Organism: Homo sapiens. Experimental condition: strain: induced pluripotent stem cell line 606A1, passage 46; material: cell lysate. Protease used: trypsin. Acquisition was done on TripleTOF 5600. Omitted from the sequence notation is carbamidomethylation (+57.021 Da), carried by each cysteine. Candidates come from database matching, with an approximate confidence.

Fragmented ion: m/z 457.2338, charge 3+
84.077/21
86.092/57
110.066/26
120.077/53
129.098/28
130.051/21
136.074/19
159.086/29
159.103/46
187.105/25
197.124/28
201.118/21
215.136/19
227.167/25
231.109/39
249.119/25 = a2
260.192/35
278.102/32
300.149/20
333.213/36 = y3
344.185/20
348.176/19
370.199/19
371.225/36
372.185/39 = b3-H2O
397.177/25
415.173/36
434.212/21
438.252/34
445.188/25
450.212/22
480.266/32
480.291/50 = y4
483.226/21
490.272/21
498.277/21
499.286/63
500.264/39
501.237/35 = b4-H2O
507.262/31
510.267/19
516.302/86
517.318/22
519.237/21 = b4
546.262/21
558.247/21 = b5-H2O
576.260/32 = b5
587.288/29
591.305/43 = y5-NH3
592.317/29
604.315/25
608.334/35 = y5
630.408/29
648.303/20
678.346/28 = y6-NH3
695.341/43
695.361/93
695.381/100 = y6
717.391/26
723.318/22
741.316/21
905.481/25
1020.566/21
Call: EFIEGVSQFSVK, probability 0.99
Modified residues: none | Molecular formula: C63H96N14O20 | Calculated monoisotopic mass: 1368.6925 Da | Share of listed intensity explained: 23% | Protein match: Calcineurin subunit B type 1 (PPP3R1, P63098) | Species: Homo sapiens | Observed mass: 1368.680 Da | Stretches of unproven order: E1-E4, S10-K12